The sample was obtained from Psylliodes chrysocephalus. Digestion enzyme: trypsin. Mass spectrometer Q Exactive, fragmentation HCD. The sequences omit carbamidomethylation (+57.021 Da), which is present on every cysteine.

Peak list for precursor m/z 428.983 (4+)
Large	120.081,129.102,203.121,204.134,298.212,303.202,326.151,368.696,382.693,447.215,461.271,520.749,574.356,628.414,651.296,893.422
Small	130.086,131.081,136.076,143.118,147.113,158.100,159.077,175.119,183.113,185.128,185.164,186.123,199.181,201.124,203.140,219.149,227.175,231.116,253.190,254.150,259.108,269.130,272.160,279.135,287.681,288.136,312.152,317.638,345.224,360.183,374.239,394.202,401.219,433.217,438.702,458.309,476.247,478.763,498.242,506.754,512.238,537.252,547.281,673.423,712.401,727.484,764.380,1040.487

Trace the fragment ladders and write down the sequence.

Precursor: m/z 428.983; charge: 4+; neutral mass: 1711.903 Da.

y ions read from the C-terminal end; the starting point is water plus a proton (19.018):
y1 147.113: +128.095 = K
y2 204.134: +57.021 = G
y3 303.202: +99.068 = V
y4 374.239: +71.037 = A
y5 461.271: +87.032 = S
y6 574.356: +113.085 = L/I
y7 673.423: +99.067 = V
Gap from the last y ion to MH+: 1039.49 = a gap, not read here

b series, reading in from the N-terminus, initial value a proton (1.007):
b ion 537.252: +536.245 = a gap, not read here
b ion 651.296: +114.044 = N
b ion 764.380: +113.084 = L/I
b ion 893.422: +129.042 = E
b ion 1040.487: +147.065 = F

These steps get as far as <gap 536.245>NLEFVLSAVGK, leaving the gaps open. L stands for leucine or isoleucine, which have the same mass.

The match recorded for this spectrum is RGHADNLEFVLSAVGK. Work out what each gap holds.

The gap of 536.245 is RGHAD, calculated 536.246.
Peptide mass: 1711.901 Da (calculated).

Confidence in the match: near certain, 99%
Ions assigned:
m/z 120.081: F immonium
m/z 129.102: y1-H2O
m/z 130.086: y1-NH3
m/z 131.081: int SA-CO
m/z 147.113: y1
m/z 159.077: int SA
m/z 183.113: int LS-H2O
m/z 186.123: y2-H2O
m/z 201.124: int LS
m/z 204.134: y2
m/z 254.150: int LSA-H2O
m/z 269.130: b5++
m/z 272.160: int LSA
m/z 287.681: y6++
m/z 303.202: y3
m/z 317.638: b6-NH3++
m/z 326.151: b6++
m/z 374.239: y4
m/z 382.693: b7++
m/z 438.702: b8-NH3++
m/z 447.215: b8++
m/z 461.271: y5
m/z 512.238: b9-NH3++
m/z 520.749: b9++
m/z 537.252: b5
m/z 574.356: y6
m/z 651.296: b6
m/z 673.423: y7
m/z 764.380: b7
m/z 893.422: b8
m/z 1040.487: b9